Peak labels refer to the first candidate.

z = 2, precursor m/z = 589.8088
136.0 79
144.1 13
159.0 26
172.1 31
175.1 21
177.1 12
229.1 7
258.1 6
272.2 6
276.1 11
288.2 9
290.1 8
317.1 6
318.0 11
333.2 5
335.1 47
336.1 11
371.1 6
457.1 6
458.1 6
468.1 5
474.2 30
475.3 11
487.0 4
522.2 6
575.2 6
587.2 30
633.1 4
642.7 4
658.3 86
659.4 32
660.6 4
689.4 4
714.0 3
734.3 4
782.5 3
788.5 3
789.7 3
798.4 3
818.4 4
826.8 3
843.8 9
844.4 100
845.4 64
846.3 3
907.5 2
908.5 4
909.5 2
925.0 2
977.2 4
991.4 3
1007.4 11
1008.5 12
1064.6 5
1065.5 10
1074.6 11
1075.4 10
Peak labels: 175.1 -> y1, 288.2 -> y2, 474.2 -> y3, 587.2 -> y4, 658.3 -> y5, 844.4 -> y6, 1007.4 -> y7, 1064.6 -> y8, 172.1 -> b2, 335.1 -> b3, 457.1 -> y3-17, 317.1 -> b3-18, 318.0 -> b3-17, 575.2 -> b5-17, 144.1 -> a2, 136.0 -> imm. Y, 159.0 -> imm. W, 475.3 -> y3 iso1, 659.4 -> y5 iso1, 845.4 -> y6 iso1
Shortlist:
#1 NGYWAIWLR | almost certain
PTMs: none
Molecular formula: C58H79N15O12
Precursor error: -0.2 ppm
Explained intensity: 75%
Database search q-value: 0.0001
Measured neutral mass: 1177.603 Da
Residues whose order the peaks leave open: none

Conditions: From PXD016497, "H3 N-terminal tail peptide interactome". Sample organism: Xenopus laevis. The protease here was trypsin. Recorded with HCD fragmentation (instrument: Orbitrap Fusion). Fragment masses are of low resolution, good to about 0.5 m/z.